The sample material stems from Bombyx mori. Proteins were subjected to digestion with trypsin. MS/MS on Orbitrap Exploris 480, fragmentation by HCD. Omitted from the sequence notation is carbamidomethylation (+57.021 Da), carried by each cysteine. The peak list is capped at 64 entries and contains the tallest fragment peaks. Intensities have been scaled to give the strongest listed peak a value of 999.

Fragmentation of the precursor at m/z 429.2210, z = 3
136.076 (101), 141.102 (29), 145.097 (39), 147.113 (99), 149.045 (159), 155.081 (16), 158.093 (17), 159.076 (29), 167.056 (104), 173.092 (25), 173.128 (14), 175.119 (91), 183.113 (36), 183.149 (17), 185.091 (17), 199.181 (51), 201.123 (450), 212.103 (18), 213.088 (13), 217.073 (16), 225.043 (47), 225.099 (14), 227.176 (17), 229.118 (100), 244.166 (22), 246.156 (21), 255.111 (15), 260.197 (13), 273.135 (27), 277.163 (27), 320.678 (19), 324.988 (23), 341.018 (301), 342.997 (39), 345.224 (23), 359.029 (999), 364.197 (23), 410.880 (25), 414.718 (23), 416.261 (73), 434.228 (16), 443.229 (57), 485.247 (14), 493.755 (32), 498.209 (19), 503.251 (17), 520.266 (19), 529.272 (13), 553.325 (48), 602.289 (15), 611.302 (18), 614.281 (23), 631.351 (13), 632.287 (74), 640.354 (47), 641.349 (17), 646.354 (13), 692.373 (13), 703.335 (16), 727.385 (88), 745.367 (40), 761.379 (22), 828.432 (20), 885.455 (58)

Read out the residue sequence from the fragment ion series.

Precursor (3+) at m/z 429.2210: neutral mass 1284.641 Da.

y series, read from the C-terminus, starting from water plus a proton (19.018):
y1 175.119: +156.101 = R
y2 246.156: +71.037 = A
y3 345.224: +99.068 = V
y4 416.261: +71.037 = A
y5 553.325: +137.064 = H
y6 640.354: +87.029 = S
y7 727.385: +87.031 = S
y8 828.432: +101.047 = T
y9 885.455: +57.023 = G
Gap between the last y ion and the whole peptide (MH+): 400.19 = a gap, not read here

The steps fix <gap 400.19>GTSSHAVAR, where a mass stands for residues that they leave open.

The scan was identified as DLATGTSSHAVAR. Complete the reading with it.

400.19 Da is DLAT, whose residues add up to 400.196.
Total: 1284.642 Da calculated, 1284.641 Da from the precursor.

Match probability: 0.99
Assignments: 175.119: y1 +R, 246.156: y2 +A, 345.224: y3 +V, 416.261: y4 +A, 553.325: y5 +H, 277.163: y5^2, 640.354: y6 +S, 320.678: y6^2, 727.385: y7 +S, 364.197: y7^2, 828.432: y8 +T, 414.718: y8^2, 885.455: y9 +G, 443.229: y9^2, 493.755: y10^2 +T, 529.272: y11^2 +A, 229.118: b2 +DL, 158.093: y1-17, 434.228: y9-18^2, 520.266: y11-18^2, 201.123: a2